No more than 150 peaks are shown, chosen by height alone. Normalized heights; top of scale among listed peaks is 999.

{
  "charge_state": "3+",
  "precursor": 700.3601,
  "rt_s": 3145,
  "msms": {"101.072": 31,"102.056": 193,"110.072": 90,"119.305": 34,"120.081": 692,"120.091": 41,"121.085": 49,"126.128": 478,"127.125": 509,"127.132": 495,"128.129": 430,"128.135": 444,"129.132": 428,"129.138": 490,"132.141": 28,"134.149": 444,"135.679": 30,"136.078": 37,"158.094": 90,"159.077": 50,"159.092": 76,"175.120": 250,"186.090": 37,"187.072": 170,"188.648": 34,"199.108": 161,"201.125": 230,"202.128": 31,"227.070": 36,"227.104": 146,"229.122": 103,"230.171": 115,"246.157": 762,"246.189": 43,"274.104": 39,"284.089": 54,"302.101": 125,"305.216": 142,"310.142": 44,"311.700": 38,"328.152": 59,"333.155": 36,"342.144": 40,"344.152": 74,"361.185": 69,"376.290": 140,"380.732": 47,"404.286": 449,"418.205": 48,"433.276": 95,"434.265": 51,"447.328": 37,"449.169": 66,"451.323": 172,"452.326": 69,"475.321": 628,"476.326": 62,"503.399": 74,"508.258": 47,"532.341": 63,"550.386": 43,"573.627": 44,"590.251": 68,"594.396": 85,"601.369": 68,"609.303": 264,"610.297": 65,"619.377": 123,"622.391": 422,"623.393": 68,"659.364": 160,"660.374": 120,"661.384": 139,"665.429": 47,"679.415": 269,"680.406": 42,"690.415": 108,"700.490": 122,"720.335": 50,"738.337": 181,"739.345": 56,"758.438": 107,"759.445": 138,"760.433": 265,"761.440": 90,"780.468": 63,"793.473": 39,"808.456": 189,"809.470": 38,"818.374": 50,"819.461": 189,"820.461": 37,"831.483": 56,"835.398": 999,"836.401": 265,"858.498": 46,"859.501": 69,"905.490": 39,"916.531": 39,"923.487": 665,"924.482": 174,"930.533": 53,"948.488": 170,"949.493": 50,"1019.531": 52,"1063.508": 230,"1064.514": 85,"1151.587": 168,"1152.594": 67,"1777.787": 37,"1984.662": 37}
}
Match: [TMTpro]-VAFGEDIDLPETFDAR, probability 0.99
Molecular formula: C88[13C]7H144N20[15N]2O31; Calculated mass: 2098.0543 Da; Precursor error: +2.0 ppm; Explained intensity: 76%; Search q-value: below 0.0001; From protein: Cathepsin B (Ctsb, P10605); Position in protein: 72-87; Species: Mus musculus; Order not shown by the fragments: none
Matched peaks: 102.056 imm. E, 120.081 imm. F, 121.085 imm. F M+1, 126.128 reporter, 127.125 reporter, 127.132 reporter, 128.129 reporter, 128.135 reporter, 129.132 reporter, 129.138 reporter, 132.141 reporter, 134.149 reporter, 158.094 y1-17, 159.077 GE-28 internal, 175.120 y1, 187.072 GE internal, 199.108 PE-28 internal, 227.104 PE internal, 246.157 y2, 284.089 GED-18 internal, 302.101 GED internal, 305.216 whole tag, 310.142 PET-18 internal, 328.152 PET internal, 344.152 y3-17, 361.185 y3, 376.290 a1, 404.286 b1, 418.205 y7^2, 447.328 a2, 449.169 FGED internal, 475.321 b2, 476.326 b2 M+1, 508.258 y4, 590.251 PETFD internal, 594.396 a3, 609.303 y5, 622.391 b3, 623.393 b3 M+1, 679.415 b4, 720.335 y6-18, 738.337 y6, 739.345 y6 M+1, 808.456 b5, 818.374 y7-17, 835.398 y7, 836.401 y7 M+1, 923.487 b6, 924.482 b6 M+1, 948.488 y8, 949.493 y8 M+1, 1063.508 y9, 1064.514 y9 M+1, 1151.587 b8, 1152.594 b8 M+1
Probable co-eluting peptide: [TMTpro]-QVSAEFSDAVTEEILR, 3+, precursor 700.04. Ions: 532.341 b2, 619.377 b3, 690.415 b4, 819.461 b5, 930.533 y8

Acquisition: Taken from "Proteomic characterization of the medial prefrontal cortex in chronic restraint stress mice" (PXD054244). The sample was taken from Mus musculus. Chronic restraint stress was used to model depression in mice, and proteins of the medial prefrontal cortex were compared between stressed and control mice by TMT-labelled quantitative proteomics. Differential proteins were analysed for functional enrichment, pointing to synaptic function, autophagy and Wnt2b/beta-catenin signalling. Sample conditions: material: medial prefrontal cortex. Peptides were produced with trypsin as the protease. Instrument: Orbitrap Fusion Lumos.